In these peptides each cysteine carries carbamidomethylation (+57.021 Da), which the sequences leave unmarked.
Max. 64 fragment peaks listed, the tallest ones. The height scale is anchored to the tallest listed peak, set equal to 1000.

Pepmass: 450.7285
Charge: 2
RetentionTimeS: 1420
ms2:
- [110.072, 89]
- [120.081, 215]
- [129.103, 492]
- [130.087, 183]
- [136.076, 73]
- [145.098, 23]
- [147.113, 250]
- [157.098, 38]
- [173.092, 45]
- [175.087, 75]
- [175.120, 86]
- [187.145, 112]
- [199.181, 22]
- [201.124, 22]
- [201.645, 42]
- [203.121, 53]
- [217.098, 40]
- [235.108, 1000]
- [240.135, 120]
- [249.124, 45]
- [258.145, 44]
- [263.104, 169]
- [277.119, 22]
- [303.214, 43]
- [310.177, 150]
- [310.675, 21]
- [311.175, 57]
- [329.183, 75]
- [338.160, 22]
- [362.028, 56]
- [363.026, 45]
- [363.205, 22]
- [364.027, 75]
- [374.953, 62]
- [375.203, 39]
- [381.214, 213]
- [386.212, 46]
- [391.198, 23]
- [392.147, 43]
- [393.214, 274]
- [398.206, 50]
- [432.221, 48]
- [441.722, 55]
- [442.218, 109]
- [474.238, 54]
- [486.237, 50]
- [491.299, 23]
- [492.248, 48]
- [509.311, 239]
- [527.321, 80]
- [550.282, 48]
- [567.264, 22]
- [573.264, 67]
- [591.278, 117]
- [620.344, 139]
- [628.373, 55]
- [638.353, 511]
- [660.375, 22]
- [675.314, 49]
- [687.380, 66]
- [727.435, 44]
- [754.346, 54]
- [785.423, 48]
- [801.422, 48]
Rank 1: DFEKAYK - confident
Modified residues: none; Error: +4.0 ppm; Explained intensity: 74%; Protein match: 26S proteasome regulatory subunit 6B (PSMC4, P43686); Protein positions: 398-404; Precursor neutral mass: 899.442 Da
Peaks accounted for: a2 235.108; y5 638.353; y1-H2O 129.103; y6²⁺ 393.214; y1 147.113; y4 509.311; Imm-F 120.081; y3 381.214; y1-NH3 130.087; b2 263.104; y2 310.177; y5-H2O 620.344; internal-EK-H2O 240.135; b5 591.278; parent-NH3²⁺ 442.218; internal-EKA 329.183; Imm-Y 136.076; b5-H2O 573.264; internal-EKA-H2O 311.175; parent-H2O²⁺ 441.722; b6 754.346; y6 785.423; internal-EKAY 492.248; internal-FE-CO 249.124; internal-EK 258.145; b3 392.147; y4-H2O 491.299; internal-FE 277.119; y3-H2O 363.205; y5-H2O²⁺ 310.675

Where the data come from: Sample origin: Homo sapiens. Proteolysis: trypsin. Ion dissociation was performed by HCD.